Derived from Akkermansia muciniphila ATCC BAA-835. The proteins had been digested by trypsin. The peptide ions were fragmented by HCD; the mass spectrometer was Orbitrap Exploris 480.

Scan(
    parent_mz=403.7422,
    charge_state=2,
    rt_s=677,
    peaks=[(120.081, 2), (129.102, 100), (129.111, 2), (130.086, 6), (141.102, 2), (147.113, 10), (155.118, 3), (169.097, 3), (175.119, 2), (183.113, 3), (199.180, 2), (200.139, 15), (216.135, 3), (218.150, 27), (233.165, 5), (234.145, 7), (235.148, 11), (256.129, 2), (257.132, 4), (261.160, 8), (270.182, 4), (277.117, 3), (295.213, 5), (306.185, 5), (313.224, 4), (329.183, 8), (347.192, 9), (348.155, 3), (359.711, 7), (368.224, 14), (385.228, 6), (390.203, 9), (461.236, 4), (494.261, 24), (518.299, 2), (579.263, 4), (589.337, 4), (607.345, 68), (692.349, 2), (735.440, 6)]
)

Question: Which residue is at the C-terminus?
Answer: K, lysine.

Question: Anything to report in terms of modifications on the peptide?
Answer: No modifications to list.

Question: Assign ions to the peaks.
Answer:
m/z 147.113: y1 +K
m/z 218.150: y2 +A
m/z 347.192: y3 +E
m/z 494.261: y4 +F
m/z 607.345: y5 +L
m/z 735.440: y6 +K
m/z 368.224: y6++
m/z 200.139: b2 +AK
m/z 313.224: b3 +L
m/z 589.337: b5 +FE
m/z 129.102: y1-H2O
m/z 130.086: y1-NH3
m/z 329.183: y3-H2O
m/z 359.711: y6-NH3++
m/z 183.113: b2-NH3
m/z 295.213: b3-H2O
m/z 233.165: int. LF-CO
m/z 261.160: int. LF
m/z 277.117: int. FE
m/z 348.155: int. FEA
m/z 390.203: int. LFE
m/z 518.299: int. KLFE
m/z 120.081: Imm-F

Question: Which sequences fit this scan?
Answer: AKLFEAK (confidence 0.99)